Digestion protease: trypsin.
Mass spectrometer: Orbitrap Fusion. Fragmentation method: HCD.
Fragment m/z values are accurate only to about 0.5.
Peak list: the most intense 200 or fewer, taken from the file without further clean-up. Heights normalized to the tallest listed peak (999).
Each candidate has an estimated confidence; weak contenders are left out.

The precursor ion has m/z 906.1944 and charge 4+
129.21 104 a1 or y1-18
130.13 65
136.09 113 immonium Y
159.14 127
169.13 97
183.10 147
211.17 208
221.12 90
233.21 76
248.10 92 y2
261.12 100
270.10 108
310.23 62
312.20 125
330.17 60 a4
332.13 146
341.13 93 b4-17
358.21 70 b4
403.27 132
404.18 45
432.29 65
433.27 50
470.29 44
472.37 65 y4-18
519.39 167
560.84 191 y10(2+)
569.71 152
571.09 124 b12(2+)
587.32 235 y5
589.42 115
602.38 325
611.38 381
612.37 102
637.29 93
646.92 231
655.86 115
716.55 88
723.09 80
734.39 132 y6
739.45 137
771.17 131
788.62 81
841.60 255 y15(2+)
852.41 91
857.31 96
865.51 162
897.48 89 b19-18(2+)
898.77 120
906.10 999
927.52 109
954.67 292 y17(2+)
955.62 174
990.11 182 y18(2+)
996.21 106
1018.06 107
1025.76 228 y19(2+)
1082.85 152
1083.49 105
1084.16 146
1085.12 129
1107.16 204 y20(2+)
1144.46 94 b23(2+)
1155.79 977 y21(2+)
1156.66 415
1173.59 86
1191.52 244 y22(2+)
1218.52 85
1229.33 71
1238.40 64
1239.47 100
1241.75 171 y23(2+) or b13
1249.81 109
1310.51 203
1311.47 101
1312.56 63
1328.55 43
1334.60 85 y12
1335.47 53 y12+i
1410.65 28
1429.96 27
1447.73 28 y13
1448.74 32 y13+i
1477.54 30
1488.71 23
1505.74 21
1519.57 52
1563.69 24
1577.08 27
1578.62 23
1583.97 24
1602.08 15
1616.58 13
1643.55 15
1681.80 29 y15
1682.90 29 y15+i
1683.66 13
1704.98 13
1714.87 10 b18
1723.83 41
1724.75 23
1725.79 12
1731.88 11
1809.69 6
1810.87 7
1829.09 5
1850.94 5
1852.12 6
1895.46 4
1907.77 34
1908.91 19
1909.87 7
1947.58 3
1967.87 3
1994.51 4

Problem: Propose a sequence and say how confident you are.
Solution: RGGSPCIPAPCTTAPYAAPEPHLDVDTAVFPLETK
Chance of being right: 98%

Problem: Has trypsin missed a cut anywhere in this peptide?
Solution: 1, on the C-terminal side of R1.